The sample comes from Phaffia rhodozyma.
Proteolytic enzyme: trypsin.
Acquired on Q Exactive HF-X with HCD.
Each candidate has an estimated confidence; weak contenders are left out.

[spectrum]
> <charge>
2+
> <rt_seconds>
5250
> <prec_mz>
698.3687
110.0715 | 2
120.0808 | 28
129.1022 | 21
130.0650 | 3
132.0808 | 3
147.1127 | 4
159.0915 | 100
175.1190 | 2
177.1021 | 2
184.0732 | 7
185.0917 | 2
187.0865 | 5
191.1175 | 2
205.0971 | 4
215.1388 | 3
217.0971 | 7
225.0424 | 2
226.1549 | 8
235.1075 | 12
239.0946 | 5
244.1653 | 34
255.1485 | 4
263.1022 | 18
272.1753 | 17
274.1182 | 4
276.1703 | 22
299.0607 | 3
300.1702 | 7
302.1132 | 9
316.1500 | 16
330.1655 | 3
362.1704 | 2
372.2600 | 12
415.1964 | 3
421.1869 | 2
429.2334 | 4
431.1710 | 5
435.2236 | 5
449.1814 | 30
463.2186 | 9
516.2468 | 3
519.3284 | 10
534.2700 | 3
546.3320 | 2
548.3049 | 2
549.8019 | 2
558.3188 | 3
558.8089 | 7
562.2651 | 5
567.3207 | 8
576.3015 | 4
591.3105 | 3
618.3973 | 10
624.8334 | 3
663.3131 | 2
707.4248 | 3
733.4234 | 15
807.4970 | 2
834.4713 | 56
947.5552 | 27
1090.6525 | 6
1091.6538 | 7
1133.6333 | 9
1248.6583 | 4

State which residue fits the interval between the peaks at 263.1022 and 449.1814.
A difference of 186.0792 is observed; it matches tryptophan (W), residue mass 186.0793.

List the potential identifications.
1. FDWLTDVFKPK | almost certain, 99%

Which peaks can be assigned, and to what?
y1 = 147.1127, y2 = 244.1653, y3 = 372.2600, y4 = 519.3284, y5 = 618.3973, y6 = 733.4234, y7 = 834.4713, y8 = 947.5552, y9 = 1133.6333, y9²⁺ = 567.3207, y10 = 1248.6583, y10²⁺ = 624.8334, b2 = 263.1022, b3 = 449.1814, b4 = 562.2651, b5 = 663.3131, y1-H2O = 129.1022, y2-H2O = 226.1549, y9-H2O²⁺ = 558.3188, y9-NH3²⁺ = 558.8089, b3-H2O = 431.1710, a2 = 235.1075, a3 = 421.1869, a4 = 534.2700, int. LT = 215.1388, int. WL-CO = 272.1753, int. DW-CO = 274.1182, int. FK = 276.1703, int. WL = 300.1702, int. DW = 302.1132, int. TDV = 316.1500, int. LTD = 330.1655, int. DVF = 362.1704, int. DWL = 415.1964, int. LTDV = 429.2334, int. TDVF = 463.2186, int. DWLT = 516.2468, F immonium = 120.0808, W immonium = 159.0915

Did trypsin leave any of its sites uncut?
No missed sites.

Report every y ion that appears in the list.
y1, y2, y3, y4, y5, y6, y7, y8, y9 and y10.

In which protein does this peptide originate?
Obg-like ATPase 1 (A0A0F7SGJ1), residues 71 to 81.

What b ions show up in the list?
b2, b3, b4 and b5.